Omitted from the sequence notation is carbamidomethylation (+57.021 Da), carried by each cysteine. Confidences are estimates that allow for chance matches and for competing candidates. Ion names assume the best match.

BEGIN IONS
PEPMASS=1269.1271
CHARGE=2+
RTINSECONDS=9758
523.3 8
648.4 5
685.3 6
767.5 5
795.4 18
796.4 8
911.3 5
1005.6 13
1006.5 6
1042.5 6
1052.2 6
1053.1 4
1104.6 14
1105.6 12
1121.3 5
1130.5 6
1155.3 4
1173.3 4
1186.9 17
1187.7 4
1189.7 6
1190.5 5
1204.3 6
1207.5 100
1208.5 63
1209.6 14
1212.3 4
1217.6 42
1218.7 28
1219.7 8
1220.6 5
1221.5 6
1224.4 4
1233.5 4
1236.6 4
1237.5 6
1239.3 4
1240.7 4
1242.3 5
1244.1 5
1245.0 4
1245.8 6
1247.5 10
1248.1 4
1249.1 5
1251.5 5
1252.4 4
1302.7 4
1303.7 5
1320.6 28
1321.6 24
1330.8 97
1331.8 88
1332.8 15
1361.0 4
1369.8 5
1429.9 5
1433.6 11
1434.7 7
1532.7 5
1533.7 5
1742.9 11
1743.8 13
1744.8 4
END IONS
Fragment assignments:
523.3: y4
1207.5: y10
1320.6: y11 +I
1433.6: y12 +I
1532.7: y13 +V
1742.9: y15 +PI
648.4: b5
795.4: b6 +F
1005.6: b8 +PI
1104.6: b9 +V
1217.6: b10 +I
1330.8: b11 +I
1186.9: b20^2+
767.5: a6
796.4: b6 isotope
1006.5: b8 isotope
1105.6: b9 isotope
1208.5: y10 isotope
1218.7: b10 isotope
1321.6: y11 isotope
1331.8: b11 isotope
1434.7: y12 isotope
1533.7: y13 isotope
1743.8: y15 isotope
Leading candidate: SERQFFPIVIIPTNDEQPEMF
Chance of being right: 90%
Modified residues: none; Monoisotopic mass: 2536.2308 Da; Precursor mass error: +3.5 ppm; Cleavages seen: 8 of 20; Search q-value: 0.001; Protein match: FRAS1-related extracellular matrix protein 2 (FREM2, Q5SZK8); Position in protein: 1174-1194; Precursor neutral mass: 2536.240 Da

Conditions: The sample was obtained from Homo sapiens. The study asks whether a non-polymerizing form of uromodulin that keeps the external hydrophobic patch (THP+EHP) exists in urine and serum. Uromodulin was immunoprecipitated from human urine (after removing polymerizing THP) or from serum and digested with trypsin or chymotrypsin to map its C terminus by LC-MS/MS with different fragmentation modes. Sample details: method: Orbitrap Fusion Lumos, chymotrypsin digest, CID. Protease: chymotrypsin. Fragmentation was done with CID. Low-resolution MS/MS; allow 0.5 m/z on fragment masses.